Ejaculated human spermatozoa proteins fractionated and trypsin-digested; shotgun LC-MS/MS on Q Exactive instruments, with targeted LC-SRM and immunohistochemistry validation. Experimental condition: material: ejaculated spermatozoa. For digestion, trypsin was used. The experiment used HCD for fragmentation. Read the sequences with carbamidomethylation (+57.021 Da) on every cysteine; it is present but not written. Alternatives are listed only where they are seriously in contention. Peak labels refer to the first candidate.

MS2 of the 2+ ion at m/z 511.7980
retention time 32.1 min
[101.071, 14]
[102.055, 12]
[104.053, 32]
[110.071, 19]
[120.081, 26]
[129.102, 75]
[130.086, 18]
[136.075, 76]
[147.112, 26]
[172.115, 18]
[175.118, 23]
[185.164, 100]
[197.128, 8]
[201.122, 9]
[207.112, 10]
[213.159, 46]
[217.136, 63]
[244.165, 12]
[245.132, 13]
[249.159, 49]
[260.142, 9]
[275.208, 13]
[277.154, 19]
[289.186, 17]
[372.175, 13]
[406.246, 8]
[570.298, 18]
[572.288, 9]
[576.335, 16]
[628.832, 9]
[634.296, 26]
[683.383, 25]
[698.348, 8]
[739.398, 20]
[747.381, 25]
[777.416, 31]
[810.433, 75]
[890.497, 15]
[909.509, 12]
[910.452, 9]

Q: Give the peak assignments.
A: y1 +K at 147.112 | y3 +AA at 289.186 | y6 +SSI at 576.335 | y7 +Y at 739.398 | y8 +A at 810.433 | y9 +V at 909.509 | b2 +IV at 213.159 | y1-H2O at 129.102 | y1-NH3 at 130.086 | y2-NH3 at 201.122 | a2 at 185.164 | immonium Y at 136.075

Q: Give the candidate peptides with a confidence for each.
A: IVAYSSIAAK [99%]

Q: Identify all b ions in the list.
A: b2.

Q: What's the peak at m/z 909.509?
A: mz=909.509; ion=y9; description=the last 9 residues (VAYSSIAAK), charge 1+

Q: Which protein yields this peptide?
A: Coiled-coil domain-containing protein 18 (CCDC18, Q5T9S5), residues 591 to 600.